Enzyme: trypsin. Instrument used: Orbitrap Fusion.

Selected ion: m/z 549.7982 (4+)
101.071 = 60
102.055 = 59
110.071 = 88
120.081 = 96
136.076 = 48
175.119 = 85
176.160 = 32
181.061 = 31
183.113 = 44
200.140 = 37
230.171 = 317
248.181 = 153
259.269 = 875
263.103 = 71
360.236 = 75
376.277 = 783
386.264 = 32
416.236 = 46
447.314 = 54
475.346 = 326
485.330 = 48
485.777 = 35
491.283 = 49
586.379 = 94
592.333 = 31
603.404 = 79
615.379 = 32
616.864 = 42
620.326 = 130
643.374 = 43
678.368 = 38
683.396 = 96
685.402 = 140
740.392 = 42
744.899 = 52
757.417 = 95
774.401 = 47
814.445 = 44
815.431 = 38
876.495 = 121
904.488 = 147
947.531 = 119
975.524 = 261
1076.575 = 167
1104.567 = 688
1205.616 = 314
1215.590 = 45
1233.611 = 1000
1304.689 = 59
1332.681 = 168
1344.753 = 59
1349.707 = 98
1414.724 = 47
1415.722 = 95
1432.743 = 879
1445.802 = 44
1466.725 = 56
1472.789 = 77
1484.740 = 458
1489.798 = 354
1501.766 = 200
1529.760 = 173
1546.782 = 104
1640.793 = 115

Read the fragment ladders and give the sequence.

Neutral precursor mass: 2195.164 Da, from m/z 549.7982 at charge 4+.

Reading from the C-terminal end, the y series starts at water plus a proton (19.018):
y1 376.277: +357.259 = K(+229.16)
y2 475.346: +99.069 = V
y3 603.404: +128.058 = Q
Subtract the last y ion from the whole peptide (MH+): 1592.77 = an open gap

b fragments, read from the N-terminus, starting with one proton (1.007):
b ion 643.374: +642.367 = an open gap
b ion 757.417: +114.043 = N
b ion 904.488: +147.071 = F
b ion 975.524: +71.036 = A
b ion 1104.567: +129.043 = E
b ion 1233.611: +129.044 = E
b ion 1332.681: +99.070 = V

Between the cleavages of b 1332.681 and y 603.404, by the precursor mass: 261.09 = a gap (could be C(+57.02) + T, or F + N, or M(+15.99) + N, in either order)

Together the steps give <gap 642.367>NFAEEV<gap 261.09>QVK(+229.16), with each open stretch written as its mass.

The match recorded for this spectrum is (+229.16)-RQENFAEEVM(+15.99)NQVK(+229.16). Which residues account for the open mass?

- (+229.16)-RQE: calculated 642.365, observed 642.367
- M(+15.99)N: calculated 261.078, observed 261.09
Peptide mass: 2195.141 Da (calculated).

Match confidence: high, 90%
Annotation:
- 376.277: y1
- 475.346: y2
- 603.404: y3
- 643.374: b3
- 757.417: b4
- 904.488: b5
- 975.524: b6
- 1104.567: b7
- 1233.611: b8
- 1332.681: b9
- 586.379: y3-NH3
- 1489.798: y11-CH4SO
- 740.392: b4-NH3
- 1215.590: b8-H2O
- 1415.722: b10-CH4SO
- 1529.760: b11-CH4SO
- 615.379: a3
- 876.495: a5
- 947.531: a6
- 1076.575: a7
- 1205.616: a8
- 1304.689: a9
- 101.071: imm(Q)
- 102.055: imm(E)
- 120.081: imm(F)
- 230.171: intact tag